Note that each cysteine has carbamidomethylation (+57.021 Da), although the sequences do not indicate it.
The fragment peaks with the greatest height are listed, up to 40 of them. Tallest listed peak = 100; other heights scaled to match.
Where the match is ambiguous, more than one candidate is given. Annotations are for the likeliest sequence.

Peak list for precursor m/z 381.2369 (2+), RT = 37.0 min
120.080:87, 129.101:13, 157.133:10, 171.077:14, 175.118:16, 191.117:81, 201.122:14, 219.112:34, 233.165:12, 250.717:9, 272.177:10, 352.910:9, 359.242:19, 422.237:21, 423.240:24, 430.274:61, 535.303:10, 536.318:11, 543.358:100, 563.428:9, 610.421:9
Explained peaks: 175.12 -> y_1, 359.24 -> y_3, 430.27 -> y_4, 543.36 -> y_5, 219.11 -> b_2, 191.12 -> a_2, 120.08 -> imm. F
Matches:
* AFLAAIR: probable
Share of listed intensity explained: 70%; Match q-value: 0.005; Protein match: TropoNin T (tnt-3, A0A4V6M4Y3); Species: Caenorhabditis elegans; Measured neutral mass: 760.459 Da; Stretches of unproven order: A1-F2, A5-I6

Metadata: Organism(s): Caenorhabditis elegans. Experimental condition: material: embryos; treatment: heat stress (26 °C); extract: GFP-Trap immunoprecipitation. The sample was digested using trypsin. Setup: Orbitrap Exploris 480, HCD.